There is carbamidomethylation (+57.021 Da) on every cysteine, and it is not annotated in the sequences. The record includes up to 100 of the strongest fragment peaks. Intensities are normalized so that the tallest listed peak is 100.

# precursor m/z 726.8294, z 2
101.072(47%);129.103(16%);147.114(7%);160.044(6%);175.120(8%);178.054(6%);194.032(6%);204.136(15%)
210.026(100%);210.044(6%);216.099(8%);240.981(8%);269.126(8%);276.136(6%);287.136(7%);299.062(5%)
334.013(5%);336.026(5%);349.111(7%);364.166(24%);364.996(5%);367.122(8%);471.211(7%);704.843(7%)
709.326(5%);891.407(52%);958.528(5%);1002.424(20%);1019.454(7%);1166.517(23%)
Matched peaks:
101.07  Imm-Q
129.10  y1-18
147.11  y1
204.14  y2
269.13  b3-18
287.14  b3
364.17  y3
891.41  y8
1002.42  y9-17
1019.45  y9
1166.52  y10
Suggested sequence: ASQFQGENNLCGK [99%]
Modifications: only the fixed ones; Molecular formula: C59H93N19O22S; Mass error: -1.4 ppm; Matched intensity: 51%; Bonds covered: 6 of 12; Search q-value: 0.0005

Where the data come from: Digestion of the proteins employed trypsin. The instrument used was Q Exactive.